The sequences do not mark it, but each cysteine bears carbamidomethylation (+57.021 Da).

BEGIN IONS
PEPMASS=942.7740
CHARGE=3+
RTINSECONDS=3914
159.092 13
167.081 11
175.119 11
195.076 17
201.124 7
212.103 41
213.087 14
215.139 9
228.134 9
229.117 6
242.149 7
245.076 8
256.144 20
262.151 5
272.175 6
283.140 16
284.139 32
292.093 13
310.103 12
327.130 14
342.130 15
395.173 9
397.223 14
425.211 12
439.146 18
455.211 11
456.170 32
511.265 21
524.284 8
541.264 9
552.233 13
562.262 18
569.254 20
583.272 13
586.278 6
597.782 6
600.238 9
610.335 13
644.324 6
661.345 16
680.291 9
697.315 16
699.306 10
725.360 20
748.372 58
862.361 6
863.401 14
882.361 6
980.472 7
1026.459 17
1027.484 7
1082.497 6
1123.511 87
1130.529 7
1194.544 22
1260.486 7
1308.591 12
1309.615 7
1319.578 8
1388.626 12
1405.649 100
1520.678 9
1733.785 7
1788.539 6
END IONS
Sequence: NPDELQPWLNVDPNAPYDSHVYSR
Probability: 0.99
Formula: C126H180N34O41 | Theoretical neutral mass: 2825.3045 Da | Error: -1.5 ppm | Bond coverage: 19 of 23 | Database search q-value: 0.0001 | Protein match: Cystathionine gamma-lyase (MMYC01_207497, A0A175VW34) | Protein positions: 55-78 | Stretches of unproven order: N1-P2, P7-L9, N10-V11
Matched peaks: 159.09 W immonium, 175.12 y1, 195.08 b2-NH3, 212.10 b2, 213.09 PD internal, 228.13 LN internal, 242.15 LQ internal, 245.08 DE internal, 256.14 PW-CO internal, 262.15 y2, 283.14 PNA internal, 284.14 PW internal, 310.10 b3-NH3, 327.13 b3, 342.13 PDE internal, 397.22 PWL internal, 425.21 y3, 439.15 b4-NH3, 455.21 PDEL internal, 456.17 b4, 511.27 PWLN internal, 524.28 y4, 541.26 a5, 552.23 b5-NH3, 562.26 y9 2+, 569.25 b5, 583.27 PDELQ internal, 597.78 y10 2+, 600.24 PYDSH internal, 610.34 PWLNV internal, 644.32 y5-NH3, 661.35 y5, 680.29 b6-NH3, 697.32 b6, 699.31 PYDSHV internal, 725.36 PWLNVD internal, 748.37 y6, 863.40 y7, 1026.46 y8, 1123.51 y9, 1194.54 y10, 1308.59 y11, 1388.63 y12-NH3, 1405.65 y12, 1520.68 y13, 1733.79 y15

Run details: Taxonomy: Madurella mycetomatis. Experimental condition: strain: MM55; material: mycelia; treatment: iron limitation; time: 7 days; medium: iron-deplete yeast nitrogen base with glucose and glutamine, pH 6.5; extract: SDS lysate, FASP tryptic digest. Digestion: trypsin. Instrument used: Q Exactive. Fragmentation used: HCD.